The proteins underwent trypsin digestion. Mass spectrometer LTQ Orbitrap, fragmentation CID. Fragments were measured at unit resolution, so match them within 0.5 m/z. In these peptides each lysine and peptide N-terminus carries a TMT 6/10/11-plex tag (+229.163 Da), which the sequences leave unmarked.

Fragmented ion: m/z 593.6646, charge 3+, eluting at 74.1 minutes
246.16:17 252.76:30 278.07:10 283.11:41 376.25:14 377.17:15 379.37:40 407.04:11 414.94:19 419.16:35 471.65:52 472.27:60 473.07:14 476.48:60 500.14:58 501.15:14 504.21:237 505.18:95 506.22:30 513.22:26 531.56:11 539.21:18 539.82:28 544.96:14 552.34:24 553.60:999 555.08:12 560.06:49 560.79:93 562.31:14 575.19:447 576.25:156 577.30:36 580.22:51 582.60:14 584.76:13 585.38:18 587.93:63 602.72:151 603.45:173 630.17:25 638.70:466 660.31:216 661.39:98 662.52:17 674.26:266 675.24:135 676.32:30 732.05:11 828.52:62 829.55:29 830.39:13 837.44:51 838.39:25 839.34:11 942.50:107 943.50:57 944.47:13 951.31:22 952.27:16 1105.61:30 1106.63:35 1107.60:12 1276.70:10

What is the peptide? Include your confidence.
LGLFPANYVAPMTR (0.99)

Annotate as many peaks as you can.
y4 2+ (252.76) | y7 2+ (419.16) | b7 2+ (471.65) | y8 2+ (476.48) | y4 (504.21) | y4 M+1 (505.18) | b3 (513.22) | b8 2+ (553.60) | y5 (575.19) | y5 M+1 (576.25) | prec-H2O 3+ (587.93) | b9 2+ (602.72) | b10 2+ (638.70) | b4 (660.31) | b4 M+1 (661.39) | y6 (674.26) | y6 M+1 (675.24) | b6 (828.52) | b6 M+1 (829.55) | y7 (837.44) | y7 M+1 (838.39) | b7 (942.50) | b7 M+1 (943.50) | y8 (951.31) | y8 M+1 (952.27) | b8 (1105.61)

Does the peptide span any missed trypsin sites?
There are none.

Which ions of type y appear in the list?
y4, y5, y6, y7 and y8.